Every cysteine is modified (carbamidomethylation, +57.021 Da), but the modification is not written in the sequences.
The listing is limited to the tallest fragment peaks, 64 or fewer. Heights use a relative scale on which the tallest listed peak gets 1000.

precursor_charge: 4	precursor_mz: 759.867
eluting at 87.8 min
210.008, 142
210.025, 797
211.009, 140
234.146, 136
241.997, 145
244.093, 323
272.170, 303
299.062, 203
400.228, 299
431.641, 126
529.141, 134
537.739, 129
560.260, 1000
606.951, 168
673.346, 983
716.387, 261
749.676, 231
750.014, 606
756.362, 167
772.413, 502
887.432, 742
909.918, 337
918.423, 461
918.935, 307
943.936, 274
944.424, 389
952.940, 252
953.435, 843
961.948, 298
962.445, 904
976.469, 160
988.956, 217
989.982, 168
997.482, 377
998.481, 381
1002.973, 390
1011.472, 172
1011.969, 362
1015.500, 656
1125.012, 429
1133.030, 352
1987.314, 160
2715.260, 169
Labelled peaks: y2+ +PR 272.170; y3+ +Q 400.228; y4+ +C 560.260; y5+ +L 673.346; y6+ +V 772.413; y7+ +D 887.432; y8+ +Q 1015.500; b17++ 918.423; b18++ +S 961.948; b19++ +V 1011.472; b21++ +QD 1133.030; y8-H2O+ 997.482; y8-NH3+ 998.481; b17-NH3++ 909.918; b18-H2O++ 952.940; b18-NH3++ 953.435; b19-NH3++ 1002.973; internal-QD 244.093; b19++ isotope 1011.969
Rank 1: QPTTDTRRPGVYSSSSDSVQDVLCQPR, 0.90
Modifications: only the fixed ones; Calculated mass: 3035.4367 Da; Matched intensity: 58%; Organism: Trypanosoma cruzi; Measured neutral mass: 3035.439 Da

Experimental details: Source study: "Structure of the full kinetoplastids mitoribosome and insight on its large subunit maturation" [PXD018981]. Organisms in this study: Leishmania tarentolae and Trypanosoma cruzi cruzi. The protease used was trypsin. Note that the instrument was Q Exactive.